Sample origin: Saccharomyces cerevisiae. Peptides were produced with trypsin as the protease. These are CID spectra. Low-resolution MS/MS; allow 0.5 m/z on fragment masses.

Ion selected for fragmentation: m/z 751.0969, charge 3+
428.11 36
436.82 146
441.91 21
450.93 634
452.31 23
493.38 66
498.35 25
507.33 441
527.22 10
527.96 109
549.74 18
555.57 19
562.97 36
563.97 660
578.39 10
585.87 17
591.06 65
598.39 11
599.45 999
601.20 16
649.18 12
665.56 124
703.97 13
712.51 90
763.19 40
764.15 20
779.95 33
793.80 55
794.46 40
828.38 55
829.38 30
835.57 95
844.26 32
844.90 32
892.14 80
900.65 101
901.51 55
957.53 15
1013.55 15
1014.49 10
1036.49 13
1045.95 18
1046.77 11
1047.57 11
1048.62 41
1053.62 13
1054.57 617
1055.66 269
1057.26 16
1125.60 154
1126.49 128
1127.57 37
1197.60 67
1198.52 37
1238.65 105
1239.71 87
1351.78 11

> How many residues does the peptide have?
14 amino acid residues.

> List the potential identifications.
(itraq8)-IC(cam)ANHIIAPEYTLK(itraq8)
Assignment confidence: almost certain
Could also be: none found

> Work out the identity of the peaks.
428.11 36 n/a
436.82 146 n/a
441.91 21 n/a
450.93 634 b(5)++ or y(1)+
452.31 23 n/a
493.38 66 n/a
498.35 25 n/a
507.33 441 b(6)++
527.22 10 n/a
527.96 109 y(6)++
549.74 18 n/a
555.57 19 n/a
562.97 36 n/a
563.97 660 b(7)++
578.39 10 n/a
585.87 17 n/a
591.06 65 n/a
598.39 11 n/a
599.45 999 b(8)++
601.20 16 n/a
649.18 12 n/a
665.56 124 y(3)+
703.97 13 n/a
712.51 90 b(10)++
763.19 40 b(4)+
764.15 20 b(4)+ isotope
779.95 33 n/a
793.80 55 b(11)++
794.46 40 n/a
828.38 55 n/a
829.38 30 n/a
835.57 95 b(12)-H2O++
844.26 32 b(12)++
844.90 32 n/a
892.14 80 b(13)-H2O++
900.65 101 b(13)++ or b(5)+
901.51 55 n/a
957.53 15 n/a
1013.55 15 n/a
1014.49 10 n/a
1036.49 13 n/a
1045.95 18 n/a
1046.77 11 n/a
1047.57 11 n/a
1048.62 41 n/a
1053.62 13 n/a
1054.57 617 y(6)+
1055.66 269 y(6)+ isotope
1057.26 16 n/a
1125.60 154 y(7)+
1126.49 128 n/a
1127.57 37 n/a
1197.60 67 b(8)+
1198.52 37 b(8)+ isotope
1238.65 105 y(8)+
1239.71 87 y(8)+ isotope
1351.78 11 y(9)+

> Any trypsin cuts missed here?
There are none.

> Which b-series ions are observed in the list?
b4, b6, b7, b8, b10, b11 and b12.

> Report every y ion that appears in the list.
y3, y6, y7, y8 and y9.